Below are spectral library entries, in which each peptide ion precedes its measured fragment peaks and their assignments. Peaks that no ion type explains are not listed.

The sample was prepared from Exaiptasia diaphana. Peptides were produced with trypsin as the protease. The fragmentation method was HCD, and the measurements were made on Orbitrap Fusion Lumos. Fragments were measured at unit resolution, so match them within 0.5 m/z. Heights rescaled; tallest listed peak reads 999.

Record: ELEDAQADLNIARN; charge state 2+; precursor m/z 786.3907
215.2 673 a2
225.1 270 b2-H2O
243.1 311 b2
360.2 345 y3
469.1 317 b4-H2O
587.3 299 y5
700.4 483 y6
701.4 259 y6 isotope
815.4 555 y7
816.3 286 y7 isotope
886.4 999 y8
887.4 496 y8 isotope
997.4 266 y9-NH3
1014.4 605 y9
1015.4 355 y9 isotope
1085.4 371 y10
1086.5 252 y10 isotope
1200.5 357 y11
Match confidence: very high, 99%